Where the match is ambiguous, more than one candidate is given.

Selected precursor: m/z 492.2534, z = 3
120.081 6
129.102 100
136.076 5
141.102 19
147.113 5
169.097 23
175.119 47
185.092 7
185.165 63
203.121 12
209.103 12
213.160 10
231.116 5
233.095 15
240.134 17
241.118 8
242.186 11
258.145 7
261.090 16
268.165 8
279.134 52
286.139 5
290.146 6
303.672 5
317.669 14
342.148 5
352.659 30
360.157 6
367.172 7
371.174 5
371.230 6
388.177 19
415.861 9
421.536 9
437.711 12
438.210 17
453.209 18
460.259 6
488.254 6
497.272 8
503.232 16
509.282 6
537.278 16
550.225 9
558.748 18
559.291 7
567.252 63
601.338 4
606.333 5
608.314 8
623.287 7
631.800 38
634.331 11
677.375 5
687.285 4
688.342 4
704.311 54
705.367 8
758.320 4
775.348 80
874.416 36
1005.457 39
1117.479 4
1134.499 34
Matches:
1. VLKEMVAHNYDR (0.99)
PTMs: none
Molecular formula: C64H103N19O19S
Calculated monoisotopic mass: 1473.7398 Da
Error: -1.0 ppm
Bond coverage: 11 of 11
From protein: Microsomal triglyceride transfer protein large subunit (MTTP, P55157)
Location: 596-607
Species: Homo sapiens
Measured neutral mass: 1473.738 Da
Assignments: 175.12 is y1, 290.15 is y2, 453.21 is y3, 567.25 is y4, 704.31 is y5, 352.66 is y5(2+), 775.35 is y6, 388.18 is y6(2+), 874.42 is y7, 437.71 is y7(2+), 1005.46 is y8, 503.23 is y8(2+), 1134.50 is y9, 631.80 is y10(2+), 421.54 is y10(3+), 688.34 is y11(2+), 213.16 is b2, 601.34 is b5, 550.23 is y4-17, 687.29 is y5-17, 758.32 is y6-17, 1117.48 is y9-17, 558.75 is y9-18(2+), 623.29 is y10-17(2+), 185.17 is a2, 203.12 is int(MV-28), 209.10 is int(AH), 231.12 is int(MV), 233.10 is int(EM-28), 240.13 is int(KE-18), 242.19 is int(LK), 258.15 is int(KE), 261.09 is int(EM), 342.15 is int(EMV-18), 360.16 is int(EMV), 371.23 is int(LKE), 488.25 is int(KEMV), 136.08 is Y immonium

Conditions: Origin (species): Homo sapiens. Sample details: clinical group: histologically normal; time: fetal; material: liver; extract: basic reversed-phase peptide fractionation; method: basic reversed-phase fractionation, LTQ Orbitrap Elite; fraction: 17. Digest: trypsin. Fragmentation mode: HCD.